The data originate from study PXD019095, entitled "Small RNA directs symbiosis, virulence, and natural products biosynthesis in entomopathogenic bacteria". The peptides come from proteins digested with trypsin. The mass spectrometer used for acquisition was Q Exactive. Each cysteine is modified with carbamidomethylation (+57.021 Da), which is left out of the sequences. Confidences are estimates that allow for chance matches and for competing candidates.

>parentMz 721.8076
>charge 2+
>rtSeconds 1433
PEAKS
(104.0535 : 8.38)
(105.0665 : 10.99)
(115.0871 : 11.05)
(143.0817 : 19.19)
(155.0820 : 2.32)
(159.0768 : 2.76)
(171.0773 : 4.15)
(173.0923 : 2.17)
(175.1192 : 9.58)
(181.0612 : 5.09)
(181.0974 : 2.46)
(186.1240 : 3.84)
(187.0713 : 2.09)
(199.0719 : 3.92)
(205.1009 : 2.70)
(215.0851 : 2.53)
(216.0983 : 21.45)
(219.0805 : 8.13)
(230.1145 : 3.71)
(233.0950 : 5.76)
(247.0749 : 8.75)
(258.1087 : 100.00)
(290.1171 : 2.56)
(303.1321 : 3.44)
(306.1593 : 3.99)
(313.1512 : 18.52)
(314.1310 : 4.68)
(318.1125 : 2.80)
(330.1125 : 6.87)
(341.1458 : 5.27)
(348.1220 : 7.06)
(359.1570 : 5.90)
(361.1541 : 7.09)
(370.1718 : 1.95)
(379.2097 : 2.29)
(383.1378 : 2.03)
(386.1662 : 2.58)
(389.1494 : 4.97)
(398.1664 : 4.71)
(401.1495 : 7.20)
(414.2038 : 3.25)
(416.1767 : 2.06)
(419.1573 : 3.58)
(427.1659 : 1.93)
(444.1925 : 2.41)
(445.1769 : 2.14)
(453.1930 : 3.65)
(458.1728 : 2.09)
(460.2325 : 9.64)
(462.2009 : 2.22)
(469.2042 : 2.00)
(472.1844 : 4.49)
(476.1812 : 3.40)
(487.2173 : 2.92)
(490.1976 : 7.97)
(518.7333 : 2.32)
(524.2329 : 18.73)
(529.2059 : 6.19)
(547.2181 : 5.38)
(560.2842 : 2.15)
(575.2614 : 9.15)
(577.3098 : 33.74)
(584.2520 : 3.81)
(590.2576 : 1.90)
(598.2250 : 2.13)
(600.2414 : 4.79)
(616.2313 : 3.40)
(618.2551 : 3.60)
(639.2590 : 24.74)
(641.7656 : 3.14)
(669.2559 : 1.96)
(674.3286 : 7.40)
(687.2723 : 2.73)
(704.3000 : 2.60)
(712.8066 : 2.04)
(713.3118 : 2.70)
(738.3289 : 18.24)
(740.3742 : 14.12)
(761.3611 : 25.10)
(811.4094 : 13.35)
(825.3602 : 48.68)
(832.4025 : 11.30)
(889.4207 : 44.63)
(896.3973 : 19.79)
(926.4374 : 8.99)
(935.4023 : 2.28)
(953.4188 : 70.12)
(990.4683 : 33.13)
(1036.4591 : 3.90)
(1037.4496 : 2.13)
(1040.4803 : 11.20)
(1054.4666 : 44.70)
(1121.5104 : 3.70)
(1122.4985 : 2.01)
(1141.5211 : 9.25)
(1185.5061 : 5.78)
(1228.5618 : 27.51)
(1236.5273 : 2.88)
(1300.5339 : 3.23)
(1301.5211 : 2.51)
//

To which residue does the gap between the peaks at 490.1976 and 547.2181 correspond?
The spacing comes out at 57.0205. That corresponds to glycine (G), residue mass 57.0215.

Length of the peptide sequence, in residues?
14 residues in total.

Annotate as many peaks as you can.
imm(M) = 104.05, a2 = 115.09, b2 = 143.08, int. TG = 159.08, y1 = 175.12, int. AD = 187.07, int. MT-CO = 205.10, int. MT-H2O = 215.09, int. GAS = 216.10, int. AM[+15.9949] = 219.08, a3 = 230.11, int. MT = 233.10, int. DM = 247.07, b3 = 258.11, int. MTG = 290.12, y2 = 306.16, int. ADM = 318.11, int. DMT-H2O = 330.11, int. DMT = 348.12, a4 = 361.15, b4 = 389.15, int. ADMT = 419.16, y3 = 453.19, y4-CH4SO = 460.23, a5 = 462.20, b5-H2O = 472.18, b5 = 490.20, y10-H2O(2+) = 518.73, y4 = 524.23, b6-H2O = 529.21, b6 = 547.22, y5-CH4SO = 575.26, y11-H2O(2+) = 584.25, a7 = 590.26, b7-H2O = 600.24, b7 = 618.26, y5 = 639.26, y12-H2O(2+) = 641.77, y6-CH4SO = 674.33, b8-H2O = 687.27, precursor-H2O(2+) = 712.81, precursor-H2O(2+) isotope = 713.31, y6 = 738.33, y7-CH4SO = 761.36, y7 = 825.36, y8-CH4SO = 832.40, y9-CH4SO = 889.42, y8 = 896.40, y9-H2O = 935.40, y9 = 953.42, y10-CH4SO = 990.47, y10-H2O = 1036.46, y10-NH3 = 1037.45, y10 = 1054.47, y11-CH4SO = 1121.51, y11-CH4SO isotope = 1122.50, y11 = 1185.51, y12-CH4SO = 1236.53, y12 = 1300.53, y12 isotope = 1301.52

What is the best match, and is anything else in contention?
AADMTGASVDAM[+15.9949]MR
Est. probability: 90%
Other candidates: AADMTGASVDAMM[+15.9949]R (10%)

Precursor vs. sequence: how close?
Error +0.5 ppm vs. calculated m/z 721.8073.

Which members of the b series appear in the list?
b2, b3, b4, b5, b6 and b7.